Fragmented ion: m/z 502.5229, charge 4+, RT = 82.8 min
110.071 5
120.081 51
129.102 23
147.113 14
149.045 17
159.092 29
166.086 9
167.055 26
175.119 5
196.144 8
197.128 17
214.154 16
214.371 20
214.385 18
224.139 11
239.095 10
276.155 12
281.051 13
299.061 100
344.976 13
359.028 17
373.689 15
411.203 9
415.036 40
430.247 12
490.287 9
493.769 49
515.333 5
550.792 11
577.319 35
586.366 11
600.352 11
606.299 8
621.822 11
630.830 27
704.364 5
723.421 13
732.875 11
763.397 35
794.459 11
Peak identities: 175.12 = y1 | 515.33 = y4 | 586.37 = y5 | 723.42 = y6 | 794.46 = y7 | 630.83 = y12²⁺ | 704.36 = y13²⁺ | 732.88 = y14²⁺ | 430.25 = b4 | 600.35 = b6 | 621.82 = y12-H2O²⁺ | 110.07 = imm(H) | 120.08 = imm(F)
Proposed sequence: KVAMIGFGSQGHAHALNLR - secure, 99%
Modifications: none; Formula: C88H143N29O23S; Calculated mass: 2006.0632 Da; Precursor error: -0.4 ppm; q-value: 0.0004; Precursor neutral mass: 2006.062 Da; Stretches of unproven order: K1-M4, G8-H12, L16-L18

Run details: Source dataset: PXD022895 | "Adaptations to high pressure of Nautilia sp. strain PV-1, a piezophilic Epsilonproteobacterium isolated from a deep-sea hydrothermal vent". Organism(s): Nautilia sp. PV-1. Cleavage enzyme: trypsin. Acquisition was done on Q Exactive HF.